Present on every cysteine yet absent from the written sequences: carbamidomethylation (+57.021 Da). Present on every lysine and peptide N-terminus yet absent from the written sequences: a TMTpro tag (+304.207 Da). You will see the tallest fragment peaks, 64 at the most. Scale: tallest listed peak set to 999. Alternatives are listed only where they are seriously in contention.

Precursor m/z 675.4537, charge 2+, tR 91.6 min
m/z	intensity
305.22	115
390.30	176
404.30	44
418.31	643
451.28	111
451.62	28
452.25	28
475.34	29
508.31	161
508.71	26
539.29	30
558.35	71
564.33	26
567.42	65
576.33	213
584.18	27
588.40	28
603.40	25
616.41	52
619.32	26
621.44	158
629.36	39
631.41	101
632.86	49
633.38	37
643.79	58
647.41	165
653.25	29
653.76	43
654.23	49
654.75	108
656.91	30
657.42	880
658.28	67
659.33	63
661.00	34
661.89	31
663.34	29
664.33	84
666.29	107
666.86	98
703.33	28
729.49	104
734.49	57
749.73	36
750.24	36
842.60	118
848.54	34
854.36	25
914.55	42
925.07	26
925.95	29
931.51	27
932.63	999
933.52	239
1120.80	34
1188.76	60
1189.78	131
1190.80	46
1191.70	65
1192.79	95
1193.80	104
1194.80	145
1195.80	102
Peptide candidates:
* IPITLGK: 65%
* IPTILGK: 15%
The order of two neighbouring residues is in doubt.
Explained peaks, assuming the first: {"a1+": 390.30, "b1+": 418.31, "y1+": 451.28, "y2+": 508.31, "y3-H2O+": 603.40, "y3+": 621.44, "precursor-H2O++": 666.29, "b4+": 729.49, "b5+": 842.60, "y6-H2O+": 914.55, "y6+": 932.63, "y6+ iso1": 933.52}

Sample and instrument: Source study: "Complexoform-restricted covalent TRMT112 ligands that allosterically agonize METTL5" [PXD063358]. Taxonomy: Homo sapiens. Recorded for this sample: strain: Ramos; material: cells; extract: streptavidin enrichment of probe-labelled proteins (protein-directed ABPP); method: TMT multiplex, MS3, Orbitrap; multiplexed conditions: DMSO or competitors FWG-1A, FWG-1B, FWG-2A, FWG-2B (50 µM, 3 h) followed by alkyne probes FWG-3A, FWG-3B, FWG-4A, FWG-4B (10 µM, 1 h); fraction: 01. Digestion was done with trypsin. Precursors were fragmented using CID. Fragment m/z values are accurate only to about 0.5.